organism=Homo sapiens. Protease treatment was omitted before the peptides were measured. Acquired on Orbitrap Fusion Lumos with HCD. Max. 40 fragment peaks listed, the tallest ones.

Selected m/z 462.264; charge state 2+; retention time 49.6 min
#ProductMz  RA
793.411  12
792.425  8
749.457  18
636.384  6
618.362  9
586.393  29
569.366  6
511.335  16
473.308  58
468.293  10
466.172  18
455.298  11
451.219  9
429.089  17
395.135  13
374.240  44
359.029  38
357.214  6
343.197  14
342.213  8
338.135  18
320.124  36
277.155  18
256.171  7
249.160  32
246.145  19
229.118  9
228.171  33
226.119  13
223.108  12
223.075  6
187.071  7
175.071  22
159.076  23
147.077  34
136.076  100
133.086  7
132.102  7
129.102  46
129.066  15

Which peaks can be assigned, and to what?
132.102 -> y1 | 246.145 -> y2 | 374.240 -> y3 | 473.308 -> y4 | 586.393 -> y5 | 749.457 -> y6 | 175.071 -> b2 | 338.135 -> b3 | 451.219 -> b4 | 792.425 -> b7 | 229.118 -> y2-NH3 | 357.214 -> y3-NH3 | 455.298 -> y4-H2O | 569.366 -> y5-NH3 | 320.124 -> b3-H2O | 147.077 -> a2 | 228.171 -> internal-VK | 249.160 -> internal-YI-CO | 277.155 -> internal-YI | 342.213 -> internal-VKN | 136.076 -> Imm-Y

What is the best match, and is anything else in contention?
SSYIVKNI
Confidence in the match: 99%
Competing matches: -

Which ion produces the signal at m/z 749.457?
The peak at m/z 749.457 belongs to y6, i.e. the last 6 residues (YIVKNI), charge 1+.

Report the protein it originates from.
WD repeat-containing protein 70 (WDR70, Q9NW82), residues 585 to 592.